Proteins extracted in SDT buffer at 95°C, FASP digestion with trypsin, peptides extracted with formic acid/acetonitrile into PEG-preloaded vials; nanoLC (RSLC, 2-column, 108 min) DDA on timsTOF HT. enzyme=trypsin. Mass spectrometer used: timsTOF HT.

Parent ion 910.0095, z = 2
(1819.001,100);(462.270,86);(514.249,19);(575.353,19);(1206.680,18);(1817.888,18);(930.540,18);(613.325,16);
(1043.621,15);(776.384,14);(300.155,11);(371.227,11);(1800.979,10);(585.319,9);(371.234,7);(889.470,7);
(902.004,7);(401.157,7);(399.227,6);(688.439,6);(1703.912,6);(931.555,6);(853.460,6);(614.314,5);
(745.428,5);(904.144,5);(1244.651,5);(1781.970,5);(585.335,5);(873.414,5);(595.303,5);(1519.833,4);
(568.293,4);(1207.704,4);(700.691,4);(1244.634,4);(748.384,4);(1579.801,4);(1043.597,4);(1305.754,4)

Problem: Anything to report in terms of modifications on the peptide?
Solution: No modification to report.

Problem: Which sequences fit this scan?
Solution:
- IEGVDVYLNQLLPFAK | 99%

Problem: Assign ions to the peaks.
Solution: 1819.001 precursor | 462.270 y4 | 514.249 b5 | 575.353 y5 | 1206.680 y10 | 930.540 y8 | 613.325 b6 | 1043.621 y9 | 776.384 b7 | 300.155 b3 | 371.227 a4 | 889.470 b8 | 399.227 b4 | 688.439 y6 | 853.460 y15(2+) | 1244.651 b11 | 595.303 b6-H2O | 1519.833 y13 | 748.384 a7 | 1305.754 y11

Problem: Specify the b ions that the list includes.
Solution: b3, b4, b5, b6, b7, b8 and b11.

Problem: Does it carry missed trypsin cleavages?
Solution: There are none.

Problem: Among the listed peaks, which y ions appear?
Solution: y4, y5, y6, y8, y9, y10, y11, y13 and y15.